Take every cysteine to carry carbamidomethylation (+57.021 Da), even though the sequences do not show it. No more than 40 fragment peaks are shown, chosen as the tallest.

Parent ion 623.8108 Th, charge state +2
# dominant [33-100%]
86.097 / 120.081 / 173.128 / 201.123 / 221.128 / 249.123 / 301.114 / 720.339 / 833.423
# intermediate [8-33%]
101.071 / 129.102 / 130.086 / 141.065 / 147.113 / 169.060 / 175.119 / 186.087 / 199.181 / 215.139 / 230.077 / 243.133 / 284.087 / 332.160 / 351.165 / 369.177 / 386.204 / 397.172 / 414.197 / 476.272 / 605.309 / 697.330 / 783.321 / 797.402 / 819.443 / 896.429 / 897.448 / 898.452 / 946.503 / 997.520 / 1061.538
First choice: ANDLIDEESIK, almost certain, 99%
Formula: C52H87N13O22; Calculated mass: 1245.6089 Da; Error: -1.5 ppm; Backbone bonds with an ion: 7 of 10; Protein: SCP domain-containing protein (TRIADDRAFT_63799, B3RTD2); Residues: 274-284
What each peak is: 86.097: L/I immonium, 301.114: b3, 833.423: y7, 173.128: int. SI-CO, 201.123: int. SI, 720.339: y6, 186.087: b2, 147.113: y1, 169.060: b2-NH3, 129.102: y1-H2O, 130.086: y1-NH3, 1061.538: y9, 284.087: b3-NH3, 386.204: a4, 946.503: y8, 230.077: int. ND, 605.309: y5, 397.172: b4-NH3, 414.197: b4, 476.272: y4

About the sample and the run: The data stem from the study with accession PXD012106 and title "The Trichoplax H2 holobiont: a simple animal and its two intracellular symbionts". Sample species: Trichoplax sp. H2. Digestion: trypsin. Fragment spectra were generated by HCD and measured on Q Exactive.